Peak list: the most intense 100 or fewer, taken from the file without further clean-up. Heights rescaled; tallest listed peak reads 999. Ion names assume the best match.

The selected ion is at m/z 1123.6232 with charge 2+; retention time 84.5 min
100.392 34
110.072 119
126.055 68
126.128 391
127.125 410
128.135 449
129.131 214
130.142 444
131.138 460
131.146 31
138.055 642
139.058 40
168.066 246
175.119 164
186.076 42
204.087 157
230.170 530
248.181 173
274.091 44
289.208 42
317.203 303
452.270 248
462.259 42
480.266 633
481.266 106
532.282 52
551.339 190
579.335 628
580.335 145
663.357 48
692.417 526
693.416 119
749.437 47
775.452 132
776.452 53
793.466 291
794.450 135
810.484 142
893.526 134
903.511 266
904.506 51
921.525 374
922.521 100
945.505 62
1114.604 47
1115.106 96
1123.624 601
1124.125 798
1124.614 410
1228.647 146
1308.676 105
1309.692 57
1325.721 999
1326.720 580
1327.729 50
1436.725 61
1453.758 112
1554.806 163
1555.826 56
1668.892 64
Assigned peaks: reporter = 126.128 | reporter = 127.125 | reporter = 128.135 | reporter = 129.131 | reporter = 130.142 | reporter = 131.138 | reporter = 131.146 | y1 = 175.119 | cleaved tag = 230.170 | a1 = 289.208 | b1 = 317.203 | a2 = 452.270 | b2-H2O = 462.259 | b2 = 480.266 | b2 isotope = 481.266 | y5 = 532.282 | a3 = 551.339 | b3 = 579.335 | b3 isotope = 580.335 | y13++ = 663.357 | b4 = 692.417 | b4 isotope = 693.416 | b5-H2O = 775.452 | b5-H2O isotope = 776.452 | b5 = 793.466 | a6 = 893.526 | b6-H2O = 903.511 | b6-H2O isotope = 904.506 | b6 = 921.525 | b6 isotope = 922.521 | y9 = 945.505 | precursor-H2O++ = 1114.604 | precursor-NH3++ = 1115.106 | precursor++ = 1123.624 | precursor++ isotope = 1124.125 | y12 = 1228.647 | y13-NH3 = 1308.676 | y13 = 1325.721 | y13 isotope = 1326.720 | y13 2nd isotope = 1327.729 | y14-NH3 = 1436.725 | y14 = 1453.758 | y15 = 1554.806
Proposed peptide: (tmt)-SYVLTQPPSVSVNLGQTAR - 0.99
Elemental formula: C96[13C]4H165N26[15N]O31
Monoisotopic mass: 2245.2269 Da
Precursor mass error: +2.2 ppm
Intensity explained: 82%
Bonds covered: 10 of 18
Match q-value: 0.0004
Peptide ends: one end was not made by the enzyme
Stretches of unproven order: P8-V10, S11-L14, G15-A18

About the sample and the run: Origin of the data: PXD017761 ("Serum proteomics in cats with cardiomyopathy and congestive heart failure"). Source organism: Felis catus. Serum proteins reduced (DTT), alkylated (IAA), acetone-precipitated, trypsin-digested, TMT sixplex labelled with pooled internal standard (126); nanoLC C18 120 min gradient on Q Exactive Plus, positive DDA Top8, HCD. Recorded for this sample: material: serum. Digestion enzyme: trypsin.